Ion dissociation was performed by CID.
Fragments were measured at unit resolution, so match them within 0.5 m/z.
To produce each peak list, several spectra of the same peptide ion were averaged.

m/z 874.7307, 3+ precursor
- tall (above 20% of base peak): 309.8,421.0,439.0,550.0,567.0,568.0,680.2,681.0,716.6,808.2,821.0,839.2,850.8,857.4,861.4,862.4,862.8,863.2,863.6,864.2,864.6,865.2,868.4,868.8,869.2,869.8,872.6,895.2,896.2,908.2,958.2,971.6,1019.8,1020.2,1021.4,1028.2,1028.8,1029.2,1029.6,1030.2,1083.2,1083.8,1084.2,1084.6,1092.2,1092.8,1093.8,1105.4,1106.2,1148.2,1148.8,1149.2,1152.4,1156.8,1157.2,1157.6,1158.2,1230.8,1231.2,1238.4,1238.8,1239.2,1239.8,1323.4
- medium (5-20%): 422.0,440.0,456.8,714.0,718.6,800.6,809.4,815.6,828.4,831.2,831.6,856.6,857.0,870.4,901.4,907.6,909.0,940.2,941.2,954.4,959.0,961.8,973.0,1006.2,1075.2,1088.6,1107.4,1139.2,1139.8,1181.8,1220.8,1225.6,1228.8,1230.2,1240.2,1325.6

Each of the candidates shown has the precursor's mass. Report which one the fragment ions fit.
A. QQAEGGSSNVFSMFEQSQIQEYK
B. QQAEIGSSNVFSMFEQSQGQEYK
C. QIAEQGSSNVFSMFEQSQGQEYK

A
A count of matched b and y ions gives 13 for A, 8 for B and 5 for C.

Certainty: confident
Assignments: 439.0 is y3 | 567.0 is y4 | 680.2 is y5 | 808.2 is y6 | 895.2 is y7 | 1152.4 is y9 | 958.2 is b10 | 1105.4 is b11 | 1323.4 is b13 | 864.2 is b16^2+ | 908.2 is b17^2+ | 1028.8 is b19^2+ | 1092.8 is b20^2+ | 1157.2 is b21^2+ | 1238.4 is b22^2+ | 940.2 is b10-H2O | 941.2 is b10-NH3 | 868.8 is p-H2O^3+ | 440.0 is y3 isotope